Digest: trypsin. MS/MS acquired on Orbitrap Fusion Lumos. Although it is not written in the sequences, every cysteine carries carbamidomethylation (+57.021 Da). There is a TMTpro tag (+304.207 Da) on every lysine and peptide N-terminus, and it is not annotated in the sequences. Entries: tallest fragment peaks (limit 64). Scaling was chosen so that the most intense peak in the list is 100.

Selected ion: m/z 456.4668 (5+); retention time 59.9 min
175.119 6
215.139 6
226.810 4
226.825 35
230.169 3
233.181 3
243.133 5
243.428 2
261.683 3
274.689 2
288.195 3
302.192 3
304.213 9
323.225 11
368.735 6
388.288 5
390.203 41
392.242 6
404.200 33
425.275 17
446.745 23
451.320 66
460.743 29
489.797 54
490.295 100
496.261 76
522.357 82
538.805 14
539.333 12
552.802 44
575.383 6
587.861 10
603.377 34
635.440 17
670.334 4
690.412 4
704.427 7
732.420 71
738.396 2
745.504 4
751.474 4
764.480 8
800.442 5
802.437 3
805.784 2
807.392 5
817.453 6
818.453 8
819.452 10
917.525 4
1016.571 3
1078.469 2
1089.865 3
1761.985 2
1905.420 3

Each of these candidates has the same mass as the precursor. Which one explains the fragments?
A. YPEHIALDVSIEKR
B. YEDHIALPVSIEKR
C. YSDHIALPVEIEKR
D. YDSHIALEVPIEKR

The answer is C, YSDHIALPVEIEKR. The counts of b and y ions that match are 4 for A, 4 for B, 14 for C and 12 for D.

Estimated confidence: 99%
Interpreted peaks:
  496.261 b6++
  489.797 y5++
  552.802 b7++
  404.200 b4++
  460.743 b5++
  425.275 y4++
  539.333 y6++
  587.861 y7++
  304.213 y2++
  392.242 y7+++
  368.735 y3++
  175.119 y1
  807.392 b4
  670.334 b3